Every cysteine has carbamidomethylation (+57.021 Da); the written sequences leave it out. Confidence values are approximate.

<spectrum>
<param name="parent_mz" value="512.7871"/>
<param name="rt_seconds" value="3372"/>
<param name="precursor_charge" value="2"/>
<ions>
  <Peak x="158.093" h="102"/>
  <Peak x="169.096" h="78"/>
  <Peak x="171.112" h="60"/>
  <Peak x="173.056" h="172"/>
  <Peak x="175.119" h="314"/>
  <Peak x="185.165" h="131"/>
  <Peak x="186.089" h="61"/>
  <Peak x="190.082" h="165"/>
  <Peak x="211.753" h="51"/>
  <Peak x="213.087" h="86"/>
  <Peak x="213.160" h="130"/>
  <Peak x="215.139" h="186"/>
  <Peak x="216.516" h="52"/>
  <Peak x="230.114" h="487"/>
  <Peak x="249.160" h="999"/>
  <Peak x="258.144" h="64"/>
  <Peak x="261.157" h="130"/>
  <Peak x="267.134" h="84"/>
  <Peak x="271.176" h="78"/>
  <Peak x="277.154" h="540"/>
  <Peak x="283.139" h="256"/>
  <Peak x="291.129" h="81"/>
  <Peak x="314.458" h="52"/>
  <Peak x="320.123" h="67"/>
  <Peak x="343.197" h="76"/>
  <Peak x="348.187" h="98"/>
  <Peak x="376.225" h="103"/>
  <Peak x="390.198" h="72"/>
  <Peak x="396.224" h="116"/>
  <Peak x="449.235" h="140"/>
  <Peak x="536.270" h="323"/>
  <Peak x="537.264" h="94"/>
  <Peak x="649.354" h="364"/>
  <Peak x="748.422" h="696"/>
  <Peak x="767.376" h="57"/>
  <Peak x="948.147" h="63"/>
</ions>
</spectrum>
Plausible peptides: {"YLVLSTSNK": 0.99}
PTMs: none
Elemental formula: C46H77N11O15
Bond coverage: 6 of 8
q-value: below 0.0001
Protein match: Glutamine-dependent NAD(+) synthetase (nadE, O67091)
Protein positions: 418-426
Observed mass: 1023.560 Da
Fragment ions: {"a2": 249.160, "y7": 748.422, "b2": 277.154, "y6": 649.354, "y5": 536.270, "y4": 449.235, "internal LV-CO": 185.165, "internal LV": 213.160, "y2": 261.157, "b3": 376.225, "y3": 348.187}

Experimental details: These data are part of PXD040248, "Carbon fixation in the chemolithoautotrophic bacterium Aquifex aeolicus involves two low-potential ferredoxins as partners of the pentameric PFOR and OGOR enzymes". Species: Aquifex aeolicus. Sample details: strain: VF5; material: cells; medium: SME mineral medium with thiosulfate under H2/CO2; time: late exponential phase; extract: total protein extract (5% SDS), S-Trap digestion. Digestion enzyme: trypsin. Peptides were fragmented with HCD and the spectra were recorded on Q Exactive.